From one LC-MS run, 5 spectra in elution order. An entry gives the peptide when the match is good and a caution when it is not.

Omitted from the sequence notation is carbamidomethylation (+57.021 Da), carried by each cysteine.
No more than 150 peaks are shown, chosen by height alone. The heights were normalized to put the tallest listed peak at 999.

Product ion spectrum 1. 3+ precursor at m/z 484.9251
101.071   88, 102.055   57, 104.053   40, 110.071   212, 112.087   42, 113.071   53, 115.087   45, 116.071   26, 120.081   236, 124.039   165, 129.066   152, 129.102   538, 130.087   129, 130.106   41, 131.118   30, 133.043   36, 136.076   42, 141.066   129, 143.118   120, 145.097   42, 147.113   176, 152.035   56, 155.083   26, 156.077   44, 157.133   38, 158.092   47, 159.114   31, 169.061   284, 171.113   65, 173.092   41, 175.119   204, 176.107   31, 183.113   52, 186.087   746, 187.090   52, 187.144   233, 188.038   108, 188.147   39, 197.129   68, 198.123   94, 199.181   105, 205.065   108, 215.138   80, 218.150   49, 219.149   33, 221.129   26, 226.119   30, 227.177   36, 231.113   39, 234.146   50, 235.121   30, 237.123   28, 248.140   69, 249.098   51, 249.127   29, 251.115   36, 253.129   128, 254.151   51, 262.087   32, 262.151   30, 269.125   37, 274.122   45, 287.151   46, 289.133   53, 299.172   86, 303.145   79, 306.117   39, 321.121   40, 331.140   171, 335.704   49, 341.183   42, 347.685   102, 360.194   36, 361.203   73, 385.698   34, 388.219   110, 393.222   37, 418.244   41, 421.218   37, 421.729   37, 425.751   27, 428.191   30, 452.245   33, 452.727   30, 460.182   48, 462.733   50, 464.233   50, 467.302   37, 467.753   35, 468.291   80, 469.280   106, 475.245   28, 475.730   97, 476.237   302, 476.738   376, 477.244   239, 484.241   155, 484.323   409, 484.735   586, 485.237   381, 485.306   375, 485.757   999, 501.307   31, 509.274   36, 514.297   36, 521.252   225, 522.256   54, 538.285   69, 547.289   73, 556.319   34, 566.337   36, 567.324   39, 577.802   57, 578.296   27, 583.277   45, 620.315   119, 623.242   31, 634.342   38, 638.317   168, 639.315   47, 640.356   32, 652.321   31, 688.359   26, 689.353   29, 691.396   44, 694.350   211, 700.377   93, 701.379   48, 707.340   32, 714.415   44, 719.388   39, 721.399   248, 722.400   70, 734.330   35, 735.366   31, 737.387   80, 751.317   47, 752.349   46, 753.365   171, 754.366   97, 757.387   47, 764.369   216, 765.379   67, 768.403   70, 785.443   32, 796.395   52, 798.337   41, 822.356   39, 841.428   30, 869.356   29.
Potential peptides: unknown
Precursor neutral mass: 1451.753 Da

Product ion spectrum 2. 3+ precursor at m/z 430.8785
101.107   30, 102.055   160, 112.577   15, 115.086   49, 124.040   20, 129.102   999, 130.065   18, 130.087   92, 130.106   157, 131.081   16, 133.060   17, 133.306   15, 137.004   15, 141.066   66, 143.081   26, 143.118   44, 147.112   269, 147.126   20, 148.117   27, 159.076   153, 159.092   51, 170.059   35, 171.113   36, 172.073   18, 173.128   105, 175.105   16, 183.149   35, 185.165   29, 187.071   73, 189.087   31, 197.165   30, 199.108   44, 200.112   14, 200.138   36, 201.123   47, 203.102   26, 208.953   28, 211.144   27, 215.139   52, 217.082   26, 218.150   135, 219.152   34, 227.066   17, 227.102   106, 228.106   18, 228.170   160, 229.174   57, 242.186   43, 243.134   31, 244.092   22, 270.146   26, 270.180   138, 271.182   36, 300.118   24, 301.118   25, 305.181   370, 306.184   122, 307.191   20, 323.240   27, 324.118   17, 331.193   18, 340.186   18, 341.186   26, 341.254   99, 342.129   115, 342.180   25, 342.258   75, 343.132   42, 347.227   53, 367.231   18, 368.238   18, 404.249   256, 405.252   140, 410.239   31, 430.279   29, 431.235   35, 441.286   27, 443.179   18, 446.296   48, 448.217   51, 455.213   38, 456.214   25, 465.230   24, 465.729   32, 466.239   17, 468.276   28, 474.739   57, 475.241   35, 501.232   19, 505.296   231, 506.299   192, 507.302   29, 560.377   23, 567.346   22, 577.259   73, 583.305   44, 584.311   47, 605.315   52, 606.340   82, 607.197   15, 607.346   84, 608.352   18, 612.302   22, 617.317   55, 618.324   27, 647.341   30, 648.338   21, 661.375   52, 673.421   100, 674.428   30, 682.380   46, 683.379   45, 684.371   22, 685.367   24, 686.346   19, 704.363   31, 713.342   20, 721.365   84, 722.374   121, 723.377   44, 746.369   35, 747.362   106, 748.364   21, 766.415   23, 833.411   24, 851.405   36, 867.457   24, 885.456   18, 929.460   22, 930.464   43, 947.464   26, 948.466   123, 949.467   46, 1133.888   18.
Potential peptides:
  EGDVGQRENSAK at M+1, probability 0.15
  TLM[Oxidation]SRVENLDP, probability 0.15
  something unlisted, probability 0.70
Precursor neutral mass: 1289.614 Da (M+1 peak)
Fragment matches under the best match:
  147.112 y1
  218.150 y2
  305.181 y3
  704.363 y6
  187.071 b2
  129.102 y1-H2O
  130.087 y1-NH3
  200.138 y2-H2O
  201.123 y2-NH3
  102.055 a1
  159.076 a2
  101.107 immonium K
  130.106 y1-H2O 13C
  148.117 y1 13C
  219.152 y2 13C
  306.184 y3 13C
Probably co-isolated: VKIPEDTTVSAK, 3+, precursor 429.91. Ions: b2 228.170, b3 341.254, y4 404.249, y5 505.296, b5 567.346, y6 606.340, y9 947.464

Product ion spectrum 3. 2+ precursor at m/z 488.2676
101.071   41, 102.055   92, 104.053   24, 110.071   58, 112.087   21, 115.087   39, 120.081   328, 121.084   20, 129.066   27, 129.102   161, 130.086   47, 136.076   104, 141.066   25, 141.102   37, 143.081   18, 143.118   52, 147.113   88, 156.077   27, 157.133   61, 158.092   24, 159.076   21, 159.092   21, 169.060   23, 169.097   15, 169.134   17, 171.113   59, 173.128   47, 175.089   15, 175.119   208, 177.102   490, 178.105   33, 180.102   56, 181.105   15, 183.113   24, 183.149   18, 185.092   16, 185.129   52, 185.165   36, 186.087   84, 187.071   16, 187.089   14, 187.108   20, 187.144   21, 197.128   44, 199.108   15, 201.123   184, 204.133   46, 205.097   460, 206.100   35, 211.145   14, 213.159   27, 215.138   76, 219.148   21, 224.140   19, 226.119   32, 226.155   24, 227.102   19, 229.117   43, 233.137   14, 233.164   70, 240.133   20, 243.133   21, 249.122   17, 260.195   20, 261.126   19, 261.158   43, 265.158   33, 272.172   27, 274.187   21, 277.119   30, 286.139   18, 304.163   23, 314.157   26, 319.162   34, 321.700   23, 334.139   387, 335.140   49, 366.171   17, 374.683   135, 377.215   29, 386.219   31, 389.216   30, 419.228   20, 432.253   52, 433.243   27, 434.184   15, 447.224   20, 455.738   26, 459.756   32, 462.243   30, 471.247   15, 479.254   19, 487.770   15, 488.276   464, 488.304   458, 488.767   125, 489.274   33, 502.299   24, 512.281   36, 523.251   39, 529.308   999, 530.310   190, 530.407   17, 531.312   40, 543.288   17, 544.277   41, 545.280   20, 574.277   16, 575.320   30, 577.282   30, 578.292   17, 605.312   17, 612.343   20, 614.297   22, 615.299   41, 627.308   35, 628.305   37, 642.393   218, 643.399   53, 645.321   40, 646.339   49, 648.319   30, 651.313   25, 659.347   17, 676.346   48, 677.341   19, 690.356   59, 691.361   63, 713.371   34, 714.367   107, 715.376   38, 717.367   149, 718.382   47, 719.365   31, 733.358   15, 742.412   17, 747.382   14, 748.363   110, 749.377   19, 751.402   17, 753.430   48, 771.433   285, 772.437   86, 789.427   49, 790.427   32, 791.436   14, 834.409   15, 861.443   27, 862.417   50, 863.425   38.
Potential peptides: unidentified
Precursor neutral mass: 974.521 Da

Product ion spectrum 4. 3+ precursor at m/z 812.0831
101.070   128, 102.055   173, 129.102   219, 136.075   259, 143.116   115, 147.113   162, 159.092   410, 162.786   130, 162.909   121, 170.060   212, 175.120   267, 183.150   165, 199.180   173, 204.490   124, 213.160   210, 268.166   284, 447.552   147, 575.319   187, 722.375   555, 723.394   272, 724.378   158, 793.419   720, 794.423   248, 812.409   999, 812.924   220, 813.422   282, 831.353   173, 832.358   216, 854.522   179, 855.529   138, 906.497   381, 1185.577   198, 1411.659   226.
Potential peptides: no reliable match
Precursor neutral mass: 2433.227 Da

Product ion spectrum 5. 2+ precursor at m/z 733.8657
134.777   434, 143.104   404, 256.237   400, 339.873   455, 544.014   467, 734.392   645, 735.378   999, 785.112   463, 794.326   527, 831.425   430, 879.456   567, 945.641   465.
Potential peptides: unassigned
Precursor neutral mass: 1465.717 Da

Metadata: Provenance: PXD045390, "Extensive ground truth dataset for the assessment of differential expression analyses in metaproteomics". FASP (pure cultures, matrix 1) or S-Trap (matrices 2, 3) lysis and tryptic digestion, C18 desalting; peptides mixed at defined ratios; 1 µg on 75 cm C18 nanoLC, 140 min gradient, Orbitrap Exploris 480 DDA top15. Peptides were generated by digestion with trypsin. Instrument = Orbitrap Exploris 480; fragmentation = HCD.